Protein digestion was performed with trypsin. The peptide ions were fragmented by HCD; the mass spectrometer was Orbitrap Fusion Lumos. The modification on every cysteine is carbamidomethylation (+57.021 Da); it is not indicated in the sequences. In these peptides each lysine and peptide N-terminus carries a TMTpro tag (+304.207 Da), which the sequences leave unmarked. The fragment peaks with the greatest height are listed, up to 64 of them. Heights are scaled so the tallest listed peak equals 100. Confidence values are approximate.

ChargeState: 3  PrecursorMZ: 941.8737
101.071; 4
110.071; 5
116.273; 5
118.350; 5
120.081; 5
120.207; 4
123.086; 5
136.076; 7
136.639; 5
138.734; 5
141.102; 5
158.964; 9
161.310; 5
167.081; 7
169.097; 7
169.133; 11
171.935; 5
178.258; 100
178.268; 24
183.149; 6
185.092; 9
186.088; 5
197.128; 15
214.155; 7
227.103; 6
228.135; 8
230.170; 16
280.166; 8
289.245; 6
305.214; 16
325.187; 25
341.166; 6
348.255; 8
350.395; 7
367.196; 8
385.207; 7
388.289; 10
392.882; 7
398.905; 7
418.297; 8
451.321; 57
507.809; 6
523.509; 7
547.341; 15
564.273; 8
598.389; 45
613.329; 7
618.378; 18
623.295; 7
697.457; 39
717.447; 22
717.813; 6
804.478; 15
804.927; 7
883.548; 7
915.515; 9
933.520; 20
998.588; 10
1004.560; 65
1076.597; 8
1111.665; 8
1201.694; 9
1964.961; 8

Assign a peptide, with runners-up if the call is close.
#1 LEAVSEAPVQPSLSIDSVVFK (prob. 99%)

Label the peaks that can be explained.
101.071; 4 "imm. Q"
110.071; 5 "n/a"
116.273; 5 "n/a"
118.350; 5 "n/a"
120.081; 5 "imm. F"
120.207; 4 "n/a"
123.086; 5 "n/a"
136.076; 7 "n/a"
136.639; 5 "n/a"
138.734; 5 "n/a"
141.102; 5 "internal-AP-CO"
158.964; 9 "n/a"
161.310; 5 "n/a"
167.081; 7 "internal-PS-H2O"
169.097; 7 "internal-AP"
169.133; 11 "internal-PV-CO"
171.935; 5 "n/a"
178.258; 100 "n/a"
178.268; 24 "n/a"
183.149; 6 "n/a"
185.092; 9 "internal-PS"
186.088; 5 "n/a"
197.128; 15 "internal-PV"
214.155; 7 "n/a"
227.103; 6 "n/a"
228.135; 8 "internal-VQ"
230.170; 16 "n/a"
280.166; 8 "n/a"
289.245; 6 "n/a"
305.214; 16 "whole tag"
325.187; 25 "internal-PVQ"
341.166; 6 "n/a"
348.255; 8 "n/a"
350.395; 7 "n/a"
367.196; 8 "n/a"
385.207; 7 "internal-PSLS"
388.289; 10 "n/a"
392.882; 7 "n/a"
398.905; 7 "n/a"
418.297; 8 "b1"
451.321; 57 "y1"
507.809; 6 "n/a"
523.509; 7 "n/a"
547.341; 15 "b2"
564.273; 8 "n/a"
598.389; 45 "y2"
613.329; 7 "n/a"
618.378; 18 "b3"
623.295; 7 "n/a"
697.457; 39 "y3"
717.447; 22 "b4"
717.813; 6 "n/a"
804.478; 15 "b5"
804.927; 7 "n/a"
883.548; 7 "y5"
915.515; 9 "b6-H2O"
933.520; 20 "b6"
998.588; 10 "y6"
1004.560; 65 "b7"
1076.597; 8 "n/a"
1111.665; 8 "y7"
1201.694; 9 "n/a"
1964.961; 8 "n/a"

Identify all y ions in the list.
y1, y2, y3, y5, y6 and y7.

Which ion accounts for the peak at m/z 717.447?
The signal at m/z 717.447 is annotated b4: the first 4 residues (LEAV), charge 1+.

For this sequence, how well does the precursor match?
The calculated value is m/z 941.8715, and the resulting error is +2.3 ppm.